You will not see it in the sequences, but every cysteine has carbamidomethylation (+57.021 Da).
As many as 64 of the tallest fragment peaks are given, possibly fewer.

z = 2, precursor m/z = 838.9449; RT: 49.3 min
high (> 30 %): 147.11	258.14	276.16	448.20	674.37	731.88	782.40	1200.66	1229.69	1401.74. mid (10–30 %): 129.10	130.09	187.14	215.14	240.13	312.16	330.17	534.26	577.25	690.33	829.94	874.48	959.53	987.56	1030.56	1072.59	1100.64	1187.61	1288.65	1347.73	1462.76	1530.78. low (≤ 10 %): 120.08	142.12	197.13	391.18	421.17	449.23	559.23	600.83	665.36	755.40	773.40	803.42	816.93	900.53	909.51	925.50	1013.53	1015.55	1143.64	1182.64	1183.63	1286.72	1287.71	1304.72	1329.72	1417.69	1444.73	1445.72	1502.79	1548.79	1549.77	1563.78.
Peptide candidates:
1) ITDFGLARLLEGDEK, 99%
Precursor mass error: -1.7 ppm; Matched intensity: 88%; Observed mass: 1675.875 Da; Order not shown by the fragments: A7-R8
Labelled peaks: 147.11 = y1, 276.16 = y2, 391.18 = y3, 448.20 = y4, 577.25 = y5, 690.33 = y6, 803.42 = y7, 1030.56 = y9, 1143.64 = y10, 1200.66 = y11, 600.83 = y11++, 1347.73 = y12, 674.37 = y12++, 1462.76 = y13, 731.88 = y13++, 782.40 = y14++, 215.14 = b2, 330.17 = b3, 534.26 = b5, 874.48 = b8, 987.56 = b9, 1100.64 = b10, 1229.69 = b11, 1286.72 = b12, 1401.74 = b13, 1530.78 = b14, 129.10 = y1-H2O, 130.09 = y1-NH3, 258.14 = y2-H2O, 559.23 = y5-H2O, 1013.53 = y9-NH3, 1182.64 = y11-H2O, 1183.63 = y11-NH3, 1329.72 = y12-H2O, 665.36 = y12-H2O++, 1444.73 = y13-H2O, 1445.72 = y13-NH3, 773.40 = y14-H2O++, 197.13 = b2-H2O, 312.16 = b3-H2O, 187.14 = a2, 1502.79 = a14, 829.94 = precursor-H2O++, 421.17 = int TDFG, 120.08 = Imm-F

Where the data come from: Fragmented using HCD. Material: synthetic peptides.